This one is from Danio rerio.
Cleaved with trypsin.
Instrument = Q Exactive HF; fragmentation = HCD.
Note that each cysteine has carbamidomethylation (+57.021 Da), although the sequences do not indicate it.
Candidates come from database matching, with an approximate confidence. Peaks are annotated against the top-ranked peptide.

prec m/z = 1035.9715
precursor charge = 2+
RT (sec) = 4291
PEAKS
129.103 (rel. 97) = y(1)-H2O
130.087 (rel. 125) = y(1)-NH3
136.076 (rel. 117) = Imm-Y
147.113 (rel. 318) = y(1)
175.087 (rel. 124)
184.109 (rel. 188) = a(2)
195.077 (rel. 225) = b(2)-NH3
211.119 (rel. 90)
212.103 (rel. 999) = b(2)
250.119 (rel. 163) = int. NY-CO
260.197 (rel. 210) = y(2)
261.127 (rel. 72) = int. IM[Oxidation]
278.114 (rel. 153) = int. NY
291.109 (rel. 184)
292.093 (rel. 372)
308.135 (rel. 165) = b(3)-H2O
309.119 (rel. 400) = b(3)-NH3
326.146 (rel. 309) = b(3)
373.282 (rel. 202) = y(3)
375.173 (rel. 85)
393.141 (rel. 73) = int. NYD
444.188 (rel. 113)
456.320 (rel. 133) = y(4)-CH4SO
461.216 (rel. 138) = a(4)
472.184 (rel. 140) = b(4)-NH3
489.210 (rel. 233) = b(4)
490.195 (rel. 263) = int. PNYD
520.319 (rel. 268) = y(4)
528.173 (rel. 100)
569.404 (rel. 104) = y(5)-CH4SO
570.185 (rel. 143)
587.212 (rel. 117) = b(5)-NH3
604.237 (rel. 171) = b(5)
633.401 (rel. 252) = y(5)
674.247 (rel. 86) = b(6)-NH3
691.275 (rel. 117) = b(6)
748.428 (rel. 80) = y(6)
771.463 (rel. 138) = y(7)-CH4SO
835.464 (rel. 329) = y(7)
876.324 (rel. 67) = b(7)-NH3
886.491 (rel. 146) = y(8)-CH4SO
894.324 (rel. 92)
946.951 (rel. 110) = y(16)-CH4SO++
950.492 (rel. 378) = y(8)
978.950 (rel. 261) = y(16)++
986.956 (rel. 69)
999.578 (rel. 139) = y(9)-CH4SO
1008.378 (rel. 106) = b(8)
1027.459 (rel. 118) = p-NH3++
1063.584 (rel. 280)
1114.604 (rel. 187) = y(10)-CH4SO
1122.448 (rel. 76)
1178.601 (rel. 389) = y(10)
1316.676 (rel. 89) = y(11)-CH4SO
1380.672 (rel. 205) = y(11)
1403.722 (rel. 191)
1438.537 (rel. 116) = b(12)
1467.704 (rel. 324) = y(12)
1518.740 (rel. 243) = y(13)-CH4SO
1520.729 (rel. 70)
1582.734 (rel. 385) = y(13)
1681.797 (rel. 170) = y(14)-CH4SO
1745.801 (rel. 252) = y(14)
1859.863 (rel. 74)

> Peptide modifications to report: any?
Yes, the peptide carries oxidation on W7 and oxidation on M14.

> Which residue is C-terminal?
It is lysine (K).

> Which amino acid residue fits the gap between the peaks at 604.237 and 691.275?
The observed gap, 87.038, agrees with the residue mass of serine (S), 87.032.

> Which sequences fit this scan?
- NPNYDSW[Oxidation]DLDSDIM[Oxidation]LIK	highly likely, 90%

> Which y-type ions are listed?
y1, y2, y3, y4, y5, y6, y7, y8, y10, y11, y12, y13, y14 and y16.

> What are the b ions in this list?
b2, b3, b4, b5, b6, b8 and b12.